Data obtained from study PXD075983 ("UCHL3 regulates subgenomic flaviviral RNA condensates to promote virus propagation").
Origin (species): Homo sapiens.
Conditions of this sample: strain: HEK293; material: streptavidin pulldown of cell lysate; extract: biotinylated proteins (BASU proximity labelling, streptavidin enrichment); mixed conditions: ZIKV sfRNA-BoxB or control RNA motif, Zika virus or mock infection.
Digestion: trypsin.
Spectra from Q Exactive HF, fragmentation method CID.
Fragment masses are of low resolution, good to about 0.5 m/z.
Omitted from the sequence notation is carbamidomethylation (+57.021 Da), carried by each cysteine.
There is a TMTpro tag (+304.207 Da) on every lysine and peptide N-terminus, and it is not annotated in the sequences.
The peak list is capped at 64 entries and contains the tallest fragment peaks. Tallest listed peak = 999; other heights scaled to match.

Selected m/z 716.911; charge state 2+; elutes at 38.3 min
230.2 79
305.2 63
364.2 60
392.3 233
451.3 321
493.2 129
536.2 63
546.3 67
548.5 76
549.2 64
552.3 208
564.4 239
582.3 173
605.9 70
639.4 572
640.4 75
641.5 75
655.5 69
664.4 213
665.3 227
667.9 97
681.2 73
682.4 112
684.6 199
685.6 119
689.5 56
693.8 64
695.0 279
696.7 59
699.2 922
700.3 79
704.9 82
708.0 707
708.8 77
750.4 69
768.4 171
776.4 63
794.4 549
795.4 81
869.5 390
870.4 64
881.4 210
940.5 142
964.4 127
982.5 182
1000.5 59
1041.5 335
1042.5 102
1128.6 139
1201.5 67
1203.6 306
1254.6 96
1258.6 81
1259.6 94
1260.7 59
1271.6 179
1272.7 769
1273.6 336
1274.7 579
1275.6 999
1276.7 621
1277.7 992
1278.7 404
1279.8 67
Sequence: STATESTK (prob. 0.99)
Molecular formula: C48[13C]14H107N11[15N]4O22
Calculated mass: 1431.8066 Da
Explained intensity: 38%
Cleavages seen: 7 of 7
Taxon: Homo sapiens
Interpreted peaks:
- a1+, 364.2
- b1+, 392.3
- y1+, 451.3
- b2+, 493.2
- a3+, 536.2
- b3-H2O+, 546.3
- y2+, 552.3
- b3+, 564.4
- y3+, 639.4
- y3+ M+1, 640.4
- b4+, 665.3
- precursor-H2O++, 708.0
- y4-H2O+, 750.4
- y4+, 768.4
- b5-H2O+, 776.4
- b5+, 794.4
- b5+ M+1, 795.4
- y5+, 869.5
- y5+ M+1, 870.4
- b6+, 881.4
- y6+, 940.5
- b7-H2O+, 964.4
- b7+, 982.5
- y7+, 1041.5
- y7+ M+1, 1042.5